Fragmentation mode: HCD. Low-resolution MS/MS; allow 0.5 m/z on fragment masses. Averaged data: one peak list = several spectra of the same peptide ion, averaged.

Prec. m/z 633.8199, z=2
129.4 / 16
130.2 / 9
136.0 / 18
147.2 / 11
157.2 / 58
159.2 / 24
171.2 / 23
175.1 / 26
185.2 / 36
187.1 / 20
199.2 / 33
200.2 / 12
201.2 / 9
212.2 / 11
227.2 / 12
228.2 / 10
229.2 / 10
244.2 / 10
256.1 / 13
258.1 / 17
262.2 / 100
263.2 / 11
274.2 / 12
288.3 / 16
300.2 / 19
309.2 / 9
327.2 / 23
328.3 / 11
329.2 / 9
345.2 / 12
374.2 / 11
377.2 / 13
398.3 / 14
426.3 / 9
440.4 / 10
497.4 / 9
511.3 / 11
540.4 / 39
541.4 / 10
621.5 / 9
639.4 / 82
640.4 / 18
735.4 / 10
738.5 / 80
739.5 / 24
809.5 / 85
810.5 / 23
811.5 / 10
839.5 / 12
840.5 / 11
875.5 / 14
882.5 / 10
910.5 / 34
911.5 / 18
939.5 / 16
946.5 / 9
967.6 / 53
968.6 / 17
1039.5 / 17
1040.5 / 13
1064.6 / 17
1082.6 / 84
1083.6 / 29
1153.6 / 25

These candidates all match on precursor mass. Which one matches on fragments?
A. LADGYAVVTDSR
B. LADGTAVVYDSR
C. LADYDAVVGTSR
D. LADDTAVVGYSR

Select B (LADGTAVVYDSR). The b and y ions that match come to 11 for A, 13 for B, 9 for C and 9 for D.

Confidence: 0.99
Labelled peaks:
136.0: immonium Y
157.2: a2
175.1: y1
185.2: b2
244.2: y2-H2O
262.2: y2
300.2: b3
377.2: y3
511.3: b6-H2O
540.4: y4
541.4: y4 isotope
639.4: y5
640.4: y5 isotope
738.5: y6
739.5: y6 isotope
809.5: y7
810.5: y7 isotope
910.5: y8
911.5: y8 isotope
967.6: y9
968.6: y9 isotope
1064.6: y10-H2O or a11
1082.6: y10
1083.6: y10 isotope
1153.6: y11